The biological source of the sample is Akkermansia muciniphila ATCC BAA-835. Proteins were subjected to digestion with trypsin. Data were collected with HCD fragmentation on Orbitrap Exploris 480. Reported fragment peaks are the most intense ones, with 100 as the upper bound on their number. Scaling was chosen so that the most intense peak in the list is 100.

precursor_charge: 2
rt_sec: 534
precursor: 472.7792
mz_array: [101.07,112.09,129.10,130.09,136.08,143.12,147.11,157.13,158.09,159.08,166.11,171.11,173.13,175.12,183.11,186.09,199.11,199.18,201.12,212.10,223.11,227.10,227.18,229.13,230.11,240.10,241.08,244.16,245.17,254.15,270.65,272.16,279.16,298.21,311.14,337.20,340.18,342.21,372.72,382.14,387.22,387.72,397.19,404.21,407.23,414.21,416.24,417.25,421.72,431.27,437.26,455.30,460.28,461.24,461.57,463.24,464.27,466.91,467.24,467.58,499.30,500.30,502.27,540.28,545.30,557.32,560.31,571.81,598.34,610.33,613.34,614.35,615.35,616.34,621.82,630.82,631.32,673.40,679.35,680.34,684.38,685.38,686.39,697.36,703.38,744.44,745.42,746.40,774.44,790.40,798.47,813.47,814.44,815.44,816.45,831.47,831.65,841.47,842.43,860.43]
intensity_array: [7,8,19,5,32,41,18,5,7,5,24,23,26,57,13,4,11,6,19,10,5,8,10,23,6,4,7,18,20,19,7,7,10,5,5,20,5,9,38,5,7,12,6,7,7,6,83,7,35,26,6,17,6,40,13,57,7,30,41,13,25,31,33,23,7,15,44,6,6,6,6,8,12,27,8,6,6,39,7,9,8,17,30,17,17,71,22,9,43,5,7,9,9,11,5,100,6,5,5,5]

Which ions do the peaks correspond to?
147.11: y1, 431.27: y3, 560.31: y4, 673.40: y5, 337.20: y5^2, 744.44: y6, 372.72: y6^2, 831.47: y7, 416.24: y7^2, 201.12: b2, 272.16: b3, 129.10: y1-H2O, 130.09: y1-NH3, 814.44: y7-NH3, 407.23: y7-H2O^2, 183.11: b2-H2O, 254.15: b3-H2O, 173.13: a2, 244.16: a3, 464.27: parent-NH3^2, 101.07: imm(Q), 112.09: imm(R-NH3)

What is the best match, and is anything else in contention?
ISALEQRK
Probability: 0.99
Could also be: none
Probable second peptide in the scan: QERPVSYPERR, 3+, precursor 472.92. Ions: 175.12: y1, 414.21: b3, 557.32: y4, 610.33: b5, 697.36: b6, 860.43: b7